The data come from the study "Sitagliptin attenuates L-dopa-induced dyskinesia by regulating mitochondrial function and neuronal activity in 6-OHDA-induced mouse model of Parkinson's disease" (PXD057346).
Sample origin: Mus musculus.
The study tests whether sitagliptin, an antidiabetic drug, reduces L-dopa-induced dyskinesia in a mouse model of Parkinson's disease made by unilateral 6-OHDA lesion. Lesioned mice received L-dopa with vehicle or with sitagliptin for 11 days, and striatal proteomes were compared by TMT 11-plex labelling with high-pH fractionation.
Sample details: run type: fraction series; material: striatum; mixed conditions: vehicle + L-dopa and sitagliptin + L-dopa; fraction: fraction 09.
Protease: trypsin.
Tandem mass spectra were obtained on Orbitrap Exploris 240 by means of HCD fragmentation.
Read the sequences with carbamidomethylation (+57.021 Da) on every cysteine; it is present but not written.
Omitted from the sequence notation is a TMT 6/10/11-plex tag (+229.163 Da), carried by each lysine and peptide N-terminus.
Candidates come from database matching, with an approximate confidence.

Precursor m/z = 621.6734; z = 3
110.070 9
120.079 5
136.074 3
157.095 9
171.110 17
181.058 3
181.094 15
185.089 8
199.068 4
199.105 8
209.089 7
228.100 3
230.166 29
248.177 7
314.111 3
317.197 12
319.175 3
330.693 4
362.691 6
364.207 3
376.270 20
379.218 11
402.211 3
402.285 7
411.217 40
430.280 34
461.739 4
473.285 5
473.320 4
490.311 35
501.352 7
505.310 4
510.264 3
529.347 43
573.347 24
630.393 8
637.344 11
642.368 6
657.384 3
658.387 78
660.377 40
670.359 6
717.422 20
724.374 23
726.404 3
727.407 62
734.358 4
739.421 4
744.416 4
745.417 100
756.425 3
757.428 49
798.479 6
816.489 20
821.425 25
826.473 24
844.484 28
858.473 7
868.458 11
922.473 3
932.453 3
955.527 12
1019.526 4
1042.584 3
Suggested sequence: SLVESVPTPSM[Oxidation]NK [secure, 99%]
Chemical formula: C75[13C]8H141N17[15N]2O26S | Share of listed intensity explained: 89% | Backbone bonds with an ion: 12 of 12 | Source protein: Inorganic pyrophosphatase 2, mitochondrial (Ppa2, Q91VM9) | Residues: 304-316 | Species: Mus musculus | Neutral mass: 1861.998 Da | Stretches of unproven order: none
Peak annotations:
745.42 b5
658.39 b4
727.41 b5-H2O
757.43 y5-CH4SO
529.35 b3
411.22 y5^2
660.38 y4-CH4SO
490.31 y2
430.28 b2
230.17 intact tag
844.48 b6
821.43 y5
826.47 b6-H2O
573.35 y3-CH4SO
724.37 y4
376.27 y1
717.42 a5
816.49 a6
171.11 int PT-CO
181.09 int PT-H2O
317.20 b1
955.53 y7-CH4SO
379.22 y5-CH4SO^2
637.34 y3
157.10 int PS-CO
199.11 int PT
185.09 int PS
630.39 a4
501.35 a3
858.47 y6-CH4SO
402.29 a2
362.69 y4^2
473.29 y2-NH3
1019.53 y7
461.74 y6^2
330.69 y4-CH4SO^2
510.26 y7^2
319.18 y3^2
402.21 y5-H2O^2
1042.58 b8
922.47 y6